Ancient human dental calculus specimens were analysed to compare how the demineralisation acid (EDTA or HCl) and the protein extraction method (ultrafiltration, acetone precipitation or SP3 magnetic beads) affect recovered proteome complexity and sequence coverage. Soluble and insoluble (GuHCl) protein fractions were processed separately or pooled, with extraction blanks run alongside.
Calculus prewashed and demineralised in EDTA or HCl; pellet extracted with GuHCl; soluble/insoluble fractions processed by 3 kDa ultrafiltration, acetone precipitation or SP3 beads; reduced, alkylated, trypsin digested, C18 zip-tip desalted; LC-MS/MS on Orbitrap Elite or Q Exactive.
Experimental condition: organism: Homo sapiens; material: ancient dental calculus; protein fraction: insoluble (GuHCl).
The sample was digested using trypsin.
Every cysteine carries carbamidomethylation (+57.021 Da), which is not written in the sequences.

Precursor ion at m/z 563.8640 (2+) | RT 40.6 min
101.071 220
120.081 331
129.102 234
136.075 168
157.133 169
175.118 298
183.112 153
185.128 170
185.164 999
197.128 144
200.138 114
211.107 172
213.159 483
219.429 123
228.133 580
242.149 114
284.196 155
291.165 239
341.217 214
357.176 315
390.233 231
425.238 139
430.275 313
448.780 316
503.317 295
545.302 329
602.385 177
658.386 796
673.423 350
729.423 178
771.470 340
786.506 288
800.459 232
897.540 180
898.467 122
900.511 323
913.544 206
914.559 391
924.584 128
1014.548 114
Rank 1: LVQLAVLVGSK
Chance of being right: 0.99
PTMs: none
Formula: C52H95N13O14
Precursor error: +1.2 ppm
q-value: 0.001
Measured neutral mass: 1125.713 Da
Stretches of unproven order: L1-V2, G9-K11
Annotated peaks: 185.164 = a2, 213.159 = b2, 914.559 = y9, 673.423 = y7, 448.780 = y9-H2O^2, 503.317 = y5, 786.506 = y8, 291.165 = y3, 129.102 = y1-H2O, 390.233 = y4, 101.071 = immonium Q, 341.217 = b3, 897.540 = y9-NH3, 602.385 = y6, 284.196 = internal-LAV